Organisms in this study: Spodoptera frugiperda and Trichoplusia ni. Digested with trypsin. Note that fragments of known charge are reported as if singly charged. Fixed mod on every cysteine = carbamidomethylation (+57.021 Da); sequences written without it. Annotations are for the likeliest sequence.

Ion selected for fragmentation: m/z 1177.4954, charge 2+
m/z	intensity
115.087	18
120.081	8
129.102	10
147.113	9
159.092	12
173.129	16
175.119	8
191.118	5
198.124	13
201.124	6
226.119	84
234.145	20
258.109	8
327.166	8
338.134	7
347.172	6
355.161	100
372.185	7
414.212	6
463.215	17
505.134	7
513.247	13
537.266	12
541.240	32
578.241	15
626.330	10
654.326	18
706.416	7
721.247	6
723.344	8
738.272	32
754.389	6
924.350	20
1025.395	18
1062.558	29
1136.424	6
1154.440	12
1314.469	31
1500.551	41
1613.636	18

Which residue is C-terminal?
Lysine, symbol K.

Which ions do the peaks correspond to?
147.113	y1 +K
234.145	y2 +S
463.215	y4 +ND
578.241	y5 +D
738.272	y6 +C
924.350	y7 +W
1025.395	y8 +T
1154.440	y9 +E
1314.469	y10 +C
1500.551	y11 +W
1613.636	y12 +L
201.124	b2 +SL
129.102	y1-H2O
721.247	y6-NH3
1136.424	y9-H2O
537.266	b5-H2O
723.344	b6-H2O
173.129	a2
198.124	internal PQ-CO
226.119	internal PQ
258.109	internal QE
355.161	internal PQE
505.134	internal CDND
541.240	internal PQEW
654.326	internal PQEWL
159.092	imm W

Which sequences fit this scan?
{"SLPQEWLWCETWCDNDSK": "confident"}

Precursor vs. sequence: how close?
The theoretical m/z is 1177.4963, which gives an error of -0.7 ppm.

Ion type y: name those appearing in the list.
y1, y2, y4, y5, y6, y7, y8, y9, y10, y11 and y12.

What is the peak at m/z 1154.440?
The annotation at m/z 1154.440 is y9, which stands for the last 9 residues (ETWCDNDSK), charge 1+.